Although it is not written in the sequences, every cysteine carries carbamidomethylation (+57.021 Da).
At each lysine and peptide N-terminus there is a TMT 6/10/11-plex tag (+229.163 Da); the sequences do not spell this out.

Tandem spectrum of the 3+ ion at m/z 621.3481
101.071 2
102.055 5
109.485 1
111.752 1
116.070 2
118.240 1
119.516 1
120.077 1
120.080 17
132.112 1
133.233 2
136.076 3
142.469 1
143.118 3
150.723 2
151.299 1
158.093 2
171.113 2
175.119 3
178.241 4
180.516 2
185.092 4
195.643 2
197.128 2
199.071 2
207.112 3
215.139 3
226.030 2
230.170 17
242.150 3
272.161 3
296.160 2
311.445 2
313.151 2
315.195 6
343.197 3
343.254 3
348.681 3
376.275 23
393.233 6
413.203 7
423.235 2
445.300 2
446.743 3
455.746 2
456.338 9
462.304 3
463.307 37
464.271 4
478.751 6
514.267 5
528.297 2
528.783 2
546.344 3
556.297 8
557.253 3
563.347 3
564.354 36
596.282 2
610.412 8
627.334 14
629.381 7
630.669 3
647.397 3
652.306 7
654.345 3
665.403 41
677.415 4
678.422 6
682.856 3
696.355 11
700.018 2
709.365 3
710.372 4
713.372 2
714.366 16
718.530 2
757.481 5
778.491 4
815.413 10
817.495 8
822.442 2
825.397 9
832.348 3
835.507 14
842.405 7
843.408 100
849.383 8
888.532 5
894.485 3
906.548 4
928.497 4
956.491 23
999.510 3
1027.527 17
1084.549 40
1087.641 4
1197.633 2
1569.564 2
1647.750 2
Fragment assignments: [(102.055, "imm. E"), (136.076, "imm. Y"), (143.118, "internal GL-28"), (171.113, "internal GL"), (197.128, "internal LT-18"), (215.139, "internal LT"), (230.170, "cleaved tag"), (242.150, "internal IAG"), (272.161, "internal GLT"), (343.197, "internal AGLT"), (376.275, "y1"), (393.233, "b1"), (445.300, "y2-18"), (463.307, "y2"), (528.297, "a2"), (546.344, "y3-18"), (556.297, "b2"), (564.354, "y3"), (627.334, "b3"), (647.397, "y4-18"), (665.403, "y4"), (696.355, "b4-18"), (714.366, "b4"), (778.491, "y5"), (815.413, "a5"), (817.495, "y6-18"), (825.397, "b5-18"), (835.507, "y6"), (843.408, "b5"), (888.532, "y7-18"), (906.548, "y7"), (928.497, "a6"), (956.491, "b6"), (1027.527, "b7"), (1084.549, "b8"), (1197.633, "b9")]
Proposed peptide: YYASEIAGLTTSK
Certainty: almost certain
Molecular formula: C79[13C]8H138N16[15N]2O26 | Calculated monoisotopic mass: 1861.0239 Da | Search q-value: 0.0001 | Protein's organism: Felis catus | Observed mass: 1861.022 Da

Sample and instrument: Sample origin: Felis catus. The protease used was trypsin. Acquisition instrument: Orbitrap Fusion Lumos.